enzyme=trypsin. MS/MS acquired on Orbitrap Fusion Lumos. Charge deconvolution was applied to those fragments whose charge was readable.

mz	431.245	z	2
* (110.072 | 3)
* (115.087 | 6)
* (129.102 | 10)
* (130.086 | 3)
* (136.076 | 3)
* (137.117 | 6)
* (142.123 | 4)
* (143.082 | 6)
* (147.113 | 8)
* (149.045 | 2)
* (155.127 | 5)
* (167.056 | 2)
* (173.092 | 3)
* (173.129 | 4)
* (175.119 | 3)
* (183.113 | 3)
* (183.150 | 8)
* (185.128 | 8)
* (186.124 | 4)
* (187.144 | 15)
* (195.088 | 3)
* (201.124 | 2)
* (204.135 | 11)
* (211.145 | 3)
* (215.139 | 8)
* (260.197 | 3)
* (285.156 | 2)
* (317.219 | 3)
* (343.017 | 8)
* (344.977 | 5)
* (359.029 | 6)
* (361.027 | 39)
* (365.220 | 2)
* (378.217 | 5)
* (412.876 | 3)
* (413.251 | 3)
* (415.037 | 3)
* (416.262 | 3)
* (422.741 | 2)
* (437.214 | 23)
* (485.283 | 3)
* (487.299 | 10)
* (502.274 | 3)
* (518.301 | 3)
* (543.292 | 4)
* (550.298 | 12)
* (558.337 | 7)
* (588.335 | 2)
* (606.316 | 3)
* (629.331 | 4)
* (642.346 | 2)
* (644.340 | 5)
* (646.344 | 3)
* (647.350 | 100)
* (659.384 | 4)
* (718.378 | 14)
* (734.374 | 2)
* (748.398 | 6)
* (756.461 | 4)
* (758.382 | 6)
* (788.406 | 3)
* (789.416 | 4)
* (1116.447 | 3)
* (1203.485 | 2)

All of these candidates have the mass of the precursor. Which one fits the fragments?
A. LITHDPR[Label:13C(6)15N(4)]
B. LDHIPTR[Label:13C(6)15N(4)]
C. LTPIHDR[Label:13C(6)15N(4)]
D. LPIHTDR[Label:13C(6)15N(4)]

Chosen: C (LTPIHDR[Label:13C(6)15N(4)]). Matching b and y ions: 2 for A, 2 for B, 6 for C and 3 for D.

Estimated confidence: 0.98
Matched peaks: y5 647.350, y3 437.214, a2 187.144, y4 550.298, b2 215.139, y1 185.128, y6 748.398, imm(H) 110.072